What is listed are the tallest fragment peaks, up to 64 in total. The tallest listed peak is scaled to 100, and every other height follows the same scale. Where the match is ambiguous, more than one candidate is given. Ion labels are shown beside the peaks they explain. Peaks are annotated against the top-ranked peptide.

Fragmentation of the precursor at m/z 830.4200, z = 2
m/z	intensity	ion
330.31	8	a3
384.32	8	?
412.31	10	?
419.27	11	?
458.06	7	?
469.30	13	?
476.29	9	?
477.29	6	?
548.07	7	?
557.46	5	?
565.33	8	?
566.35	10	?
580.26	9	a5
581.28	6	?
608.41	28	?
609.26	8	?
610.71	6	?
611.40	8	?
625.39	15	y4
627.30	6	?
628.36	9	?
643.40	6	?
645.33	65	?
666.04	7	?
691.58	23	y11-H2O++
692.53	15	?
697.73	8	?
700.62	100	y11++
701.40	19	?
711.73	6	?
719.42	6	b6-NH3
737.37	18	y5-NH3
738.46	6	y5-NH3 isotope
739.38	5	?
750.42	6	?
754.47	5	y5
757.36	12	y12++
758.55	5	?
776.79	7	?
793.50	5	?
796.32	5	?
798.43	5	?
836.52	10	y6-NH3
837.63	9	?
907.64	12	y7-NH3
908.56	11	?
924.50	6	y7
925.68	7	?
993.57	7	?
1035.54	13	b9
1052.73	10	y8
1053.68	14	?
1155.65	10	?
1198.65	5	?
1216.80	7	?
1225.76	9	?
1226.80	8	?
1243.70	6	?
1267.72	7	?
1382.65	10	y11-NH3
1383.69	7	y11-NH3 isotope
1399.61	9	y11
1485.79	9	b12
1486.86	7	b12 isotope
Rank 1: FLPSYQAVEYMRR
Confidence: 99%
PTMs: none
Elemental formula: C76H114N20O20S
Monoisotopic mass: 1658.8239 Da
Mass error: +0.9 ppm
Matched intensity: 41%
Measured neutral mass: 1658.825 Da

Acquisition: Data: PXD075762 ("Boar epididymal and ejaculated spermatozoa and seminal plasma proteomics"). The sample analysed here came from Sus scrofa domesticus. Sample details: strain: Pietrain; material: epididymal spermatozoa; health: mature fertile; fraction: gel band 16; extract: SDS extraction, SDS-PAGE in-gel tryptic digest. Proteins were proteolysed with trypsin. Mass spectrometer: LTQ Orbitrap Velos. Fragmentation method: CID. Fragments were measured at unit resolution, so match them within 0.5 m/z.